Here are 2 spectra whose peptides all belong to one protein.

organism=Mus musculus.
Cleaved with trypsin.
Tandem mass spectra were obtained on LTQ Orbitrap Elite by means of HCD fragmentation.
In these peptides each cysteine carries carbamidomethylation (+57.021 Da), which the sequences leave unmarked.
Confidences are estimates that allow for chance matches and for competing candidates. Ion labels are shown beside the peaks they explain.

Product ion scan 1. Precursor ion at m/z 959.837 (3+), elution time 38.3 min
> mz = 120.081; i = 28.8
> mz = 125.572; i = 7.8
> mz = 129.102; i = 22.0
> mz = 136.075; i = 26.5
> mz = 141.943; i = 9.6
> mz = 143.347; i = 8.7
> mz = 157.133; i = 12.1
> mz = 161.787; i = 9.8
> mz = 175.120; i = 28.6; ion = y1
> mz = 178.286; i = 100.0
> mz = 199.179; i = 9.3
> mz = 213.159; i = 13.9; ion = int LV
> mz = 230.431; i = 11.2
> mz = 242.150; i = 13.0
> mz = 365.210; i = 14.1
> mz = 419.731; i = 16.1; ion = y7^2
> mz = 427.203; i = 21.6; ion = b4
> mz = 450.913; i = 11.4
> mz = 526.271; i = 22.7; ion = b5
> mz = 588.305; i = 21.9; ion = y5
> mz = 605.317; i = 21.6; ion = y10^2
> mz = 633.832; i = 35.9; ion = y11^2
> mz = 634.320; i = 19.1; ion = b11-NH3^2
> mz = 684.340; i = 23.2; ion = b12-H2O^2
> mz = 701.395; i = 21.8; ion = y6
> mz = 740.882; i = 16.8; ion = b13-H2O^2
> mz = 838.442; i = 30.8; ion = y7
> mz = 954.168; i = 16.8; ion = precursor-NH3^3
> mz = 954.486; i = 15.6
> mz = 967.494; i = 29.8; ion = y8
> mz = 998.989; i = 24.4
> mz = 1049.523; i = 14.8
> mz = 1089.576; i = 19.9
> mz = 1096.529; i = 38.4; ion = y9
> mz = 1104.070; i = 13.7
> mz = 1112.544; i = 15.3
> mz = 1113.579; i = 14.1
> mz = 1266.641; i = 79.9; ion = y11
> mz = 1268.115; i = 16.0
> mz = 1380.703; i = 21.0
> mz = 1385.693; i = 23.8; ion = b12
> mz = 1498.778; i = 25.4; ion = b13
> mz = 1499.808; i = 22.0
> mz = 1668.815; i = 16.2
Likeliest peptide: [-17.0265]-QMALVLDRICTTLIGLEEHLNALDR (very strong, 99%)

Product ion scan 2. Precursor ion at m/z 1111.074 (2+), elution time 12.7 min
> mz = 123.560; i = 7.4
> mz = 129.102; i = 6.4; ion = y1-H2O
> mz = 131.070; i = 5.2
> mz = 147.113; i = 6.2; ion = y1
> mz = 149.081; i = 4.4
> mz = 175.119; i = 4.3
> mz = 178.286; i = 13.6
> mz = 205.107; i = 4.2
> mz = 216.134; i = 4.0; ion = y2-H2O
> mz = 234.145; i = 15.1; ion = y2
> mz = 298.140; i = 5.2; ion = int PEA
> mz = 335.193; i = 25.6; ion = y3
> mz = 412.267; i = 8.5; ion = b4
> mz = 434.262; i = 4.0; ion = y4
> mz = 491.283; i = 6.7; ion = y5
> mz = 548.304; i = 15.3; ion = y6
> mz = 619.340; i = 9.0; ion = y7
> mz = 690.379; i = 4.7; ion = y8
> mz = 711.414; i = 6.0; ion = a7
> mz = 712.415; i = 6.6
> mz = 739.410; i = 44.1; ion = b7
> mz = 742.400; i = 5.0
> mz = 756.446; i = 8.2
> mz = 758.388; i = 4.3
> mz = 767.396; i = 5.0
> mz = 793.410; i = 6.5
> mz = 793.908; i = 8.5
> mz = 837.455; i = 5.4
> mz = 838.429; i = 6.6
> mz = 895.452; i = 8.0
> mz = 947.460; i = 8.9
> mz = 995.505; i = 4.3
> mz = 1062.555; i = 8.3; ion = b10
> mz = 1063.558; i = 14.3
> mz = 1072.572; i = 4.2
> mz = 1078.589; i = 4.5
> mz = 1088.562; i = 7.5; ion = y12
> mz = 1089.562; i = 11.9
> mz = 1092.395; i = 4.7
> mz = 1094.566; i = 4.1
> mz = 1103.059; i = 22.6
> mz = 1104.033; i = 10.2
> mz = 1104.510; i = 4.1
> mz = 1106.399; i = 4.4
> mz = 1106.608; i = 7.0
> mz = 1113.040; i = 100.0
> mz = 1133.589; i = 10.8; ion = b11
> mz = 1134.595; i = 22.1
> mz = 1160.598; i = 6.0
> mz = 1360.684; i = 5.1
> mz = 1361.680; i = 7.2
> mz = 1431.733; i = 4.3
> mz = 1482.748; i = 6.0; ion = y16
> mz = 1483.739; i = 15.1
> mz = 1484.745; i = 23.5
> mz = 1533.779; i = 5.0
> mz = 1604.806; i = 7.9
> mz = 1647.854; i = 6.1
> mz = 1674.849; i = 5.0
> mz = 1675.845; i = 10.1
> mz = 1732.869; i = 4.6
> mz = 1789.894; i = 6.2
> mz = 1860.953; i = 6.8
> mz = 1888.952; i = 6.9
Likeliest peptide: IRAAPTEPPEAPEATAAGGVTSK (very strong, 99%)

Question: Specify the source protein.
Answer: Triokinase/FMN cyclase (Tkfc, Q8VC30).

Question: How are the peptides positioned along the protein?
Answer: IRAAPTEPPEAPEATAAGGVTSK (350-372), QMALVLDRICTTLIGLEEHLNALDR (373-397).

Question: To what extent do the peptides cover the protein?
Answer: covered=48; length=578 residues; coverage=8%